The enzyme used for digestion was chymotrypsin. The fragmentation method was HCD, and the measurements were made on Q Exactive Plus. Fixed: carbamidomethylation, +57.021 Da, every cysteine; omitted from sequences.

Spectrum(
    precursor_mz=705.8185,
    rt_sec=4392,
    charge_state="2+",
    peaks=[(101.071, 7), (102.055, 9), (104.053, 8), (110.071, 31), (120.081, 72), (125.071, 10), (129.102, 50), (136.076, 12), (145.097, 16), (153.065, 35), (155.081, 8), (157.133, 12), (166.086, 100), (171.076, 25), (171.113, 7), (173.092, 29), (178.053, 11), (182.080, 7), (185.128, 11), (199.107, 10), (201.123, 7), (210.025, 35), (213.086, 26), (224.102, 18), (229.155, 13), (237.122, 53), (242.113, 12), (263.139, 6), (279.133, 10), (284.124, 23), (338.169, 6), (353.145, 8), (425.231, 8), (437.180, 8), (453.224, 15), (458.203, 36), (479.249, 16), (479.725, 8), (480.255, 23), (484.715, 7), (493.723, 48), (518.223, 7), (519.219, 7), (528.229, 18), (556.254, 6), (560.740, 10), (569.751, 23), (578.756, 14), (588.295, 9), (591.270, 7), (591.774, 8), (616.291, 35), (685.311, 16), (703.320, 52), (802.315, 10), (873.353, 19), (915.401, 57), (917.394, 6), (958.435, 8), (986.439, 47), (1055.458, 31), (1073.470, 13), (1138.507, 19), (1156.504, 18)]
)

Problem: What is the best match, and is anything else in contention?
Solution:
#1 LAMHYSPDASTAF | 99%

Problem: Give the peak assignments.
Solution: 104.053 = imm(M) | 110.071 = imm(H) | 120.081 = imm(F) | 136.076 = imm(Y) | 145.097 = int TA-CO | 155.081 = int TA-H2O | 157.133 = a2 | 166.086 = y1 | 173.092 = int TA | 185.128 = b2 | 213.086 = int PD | 237.122 = y2 | 284.124 = int PDA | 338.169 = y3 | 425.231 = a4 | 453.224 = b4 | 458.203 = b8 2+ | 484.715 = b9-H2O 2+ | 493.723 = b9 2+ | 528.229 = b10-H2O 2+ | 578.756 = b11-H2O 2+ | 588.295 = a5 | 616.291 = b5 | 685.311 = b6-H2O | 703.320 = b6 | 915.401 = b8 | 958.435 = a9 | 986.439 = b9 | 1055.458 = b10-H2O | 1073.470 = b10 | 1156.504 = b11-H2O

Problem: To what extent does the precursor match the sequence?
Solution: Referenced to the computed m/z of 705.8216, the error is -4.3 ppm.

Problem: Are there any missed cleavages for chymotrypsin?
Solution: 2, namely after L1 and Y5.

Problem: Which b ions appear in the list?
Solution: b2, b4, b5, b6, b8, b9 and b10.